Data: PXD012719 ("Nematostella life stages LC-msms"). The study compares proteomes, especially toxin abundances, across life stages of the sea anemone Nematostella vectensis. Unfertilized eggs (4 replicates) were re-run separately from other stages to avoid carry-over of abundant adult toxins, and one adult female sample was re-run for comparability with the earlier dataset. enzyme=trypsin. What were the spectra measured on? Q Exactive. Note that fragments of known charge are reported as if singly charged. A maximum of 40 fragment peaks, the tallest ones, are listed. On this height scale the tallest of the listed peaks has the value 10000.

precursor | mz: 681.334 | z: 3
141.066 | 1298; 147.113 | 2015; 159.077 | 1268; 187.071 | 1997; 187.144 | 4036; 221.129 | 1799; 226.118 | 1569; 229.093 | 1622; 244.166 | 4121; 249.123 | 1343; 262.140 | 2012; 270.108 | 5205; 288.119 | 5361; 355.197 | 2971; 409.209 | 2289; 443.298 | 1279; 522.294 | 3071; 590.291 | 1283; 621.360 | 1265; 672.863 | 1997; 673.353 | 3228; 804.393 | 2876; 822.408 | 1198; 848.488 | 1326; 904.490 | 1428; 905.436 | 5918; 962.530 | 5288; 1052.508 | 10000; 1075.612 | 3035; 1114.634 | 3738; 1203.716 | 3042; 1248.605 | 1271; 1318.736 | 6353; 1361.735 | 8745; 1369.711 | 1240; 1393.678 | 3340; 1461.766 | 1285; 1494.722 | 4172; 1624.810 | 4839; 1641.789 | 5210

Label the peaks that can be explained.
1052.508 (y9) | 905.436 (y8) | 288.119 (b3) | 1641.789 (y15) | 270.108 (b3-H2O) | 1494.722 (y14) | 244.166 (y2) | 1393.678 (y13) | 673.353 (y6) | 804.393 (y7) | 147.113 (y1) | 187.071 (b2) | 221.129 (FT-CO internal) | 229.093 (GGN internal) | 249.123 (FT internal) | 443.298 (y4) | 159.077 (a2)

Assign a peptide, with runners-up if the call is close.
ADTIFTGGNIFTMDDAKPK, firm, 99%